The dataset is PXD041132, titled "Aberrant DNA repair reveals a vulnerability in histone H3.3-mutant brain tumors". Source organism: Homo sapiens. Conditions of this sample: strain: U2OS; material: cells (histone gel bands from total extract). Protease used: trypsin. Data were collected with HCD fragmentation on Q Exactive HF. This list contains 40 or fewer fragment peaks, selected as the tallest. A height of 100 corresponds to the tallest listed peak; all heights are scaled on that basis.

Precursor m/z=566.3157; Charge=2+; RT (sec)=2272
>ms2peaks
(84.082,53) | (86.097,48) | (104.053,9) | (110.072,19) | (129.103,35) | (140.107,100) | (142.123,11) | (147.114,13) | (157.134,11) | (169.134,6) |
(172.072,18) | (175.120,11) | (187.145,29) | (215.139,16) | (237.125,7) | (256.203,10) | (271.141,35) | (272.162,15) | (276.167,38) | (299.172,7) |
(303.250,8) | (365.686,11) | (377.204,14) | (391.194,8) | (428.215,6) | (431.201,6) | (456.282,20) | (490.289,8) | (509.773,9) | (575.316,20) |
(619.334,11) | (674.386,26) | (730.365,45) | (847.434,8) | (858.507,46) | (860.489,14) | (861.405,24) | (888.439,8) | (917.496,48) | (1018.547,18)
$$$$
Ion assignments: 147.11 y1 +K; 377.20 y3 +TE; 490.29 y4 +I; 619.33 y5 +E; 917.50 y8 +GGK(prop); 1018.55 y9 +T; 509.77 y9^2; 215.14 b2 +LT; 272.16 b3 +G; 129.10 y1-H2O; 187.15 a2; 299.17 internal GGK(prop); 428.22 internal GGK(prop)E; 84.08 immonium K-NH3; 86.10 immonium L/I
Best match: LTGGK(prop)EITEK
Posterior probability: 90%
Close rivals: none in contention
Modifications: propionylation on K5
Chemical formula: C49H86N12O18
Calculated monoisotopic mass: 1130.6183 Da
Precursor error: -1.3 ppm
Share of listed intensity explained: 39%
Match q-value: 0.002
From protein: Replication factor C subunit 4 (RFC4, P35249)
Taxon: Homo sapiens
Observed mass: 1130.617 Da
Order not fixed by the main ion series: G4-K5, T8-E9